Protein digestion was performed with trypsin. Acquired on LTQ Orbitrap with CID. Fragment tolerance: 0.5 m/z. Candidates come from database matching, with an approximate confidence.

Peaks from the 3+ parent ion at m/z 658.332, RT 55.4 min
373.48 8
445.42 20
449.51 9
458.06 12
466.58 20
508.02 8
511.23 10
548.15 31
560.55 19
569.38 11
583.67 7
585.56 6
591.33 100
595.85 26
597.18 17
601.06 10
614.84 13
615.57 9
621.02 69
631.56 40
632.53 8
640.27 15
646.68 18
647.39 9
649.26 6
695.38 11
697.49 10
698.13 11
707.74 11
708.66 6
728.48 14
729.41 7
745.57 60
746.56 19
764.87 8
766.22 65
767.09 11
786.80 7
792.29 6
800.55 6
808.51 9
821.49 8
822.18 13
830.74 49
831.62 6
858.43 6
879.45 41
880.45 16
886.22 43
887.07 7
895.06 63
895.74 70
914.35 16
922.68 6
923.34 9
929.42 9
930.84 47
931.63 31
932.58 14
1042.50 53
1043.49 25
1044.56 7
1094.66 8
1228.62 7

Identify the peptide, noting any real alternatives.
* LAEEHDLAYWNADAVKK (0.99)

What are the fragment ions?
- 373.48: y7^2
- 445.42: y4
- 466.58: y8^2
- 511.23: y13^3
- 548.15: y9^2
- 560.55: y5
- 583.67: y10^2
- 597.18: y15^3
- 621.02: y16^3
- 631.56: y6
- 632.53: y6 isotope
- 640.27: y11^2
- 695.38: b6
- 697.49: y12^2
- 707.74: b12^2
- 728.48: y7-NH3
- 729.41: y7-NH3 isotope
- 745.57: y7
- 746.56: y7 isotope
- 764.87: b13^2
- 766.22: y13^2
- 800.55: b14^2
- 808.51: b7
- 821.49: y14-H2O^2
- 830.74: y14^2
- 879.45: b8
- 880.45: b8 isotope
- 895.06: y15^2
- 914.35: b16^2
- 930.84: y16^2
- 1042.50: b9
- 1043.49: b9 isotope
- 1094.66: y9
- 1228.62: b10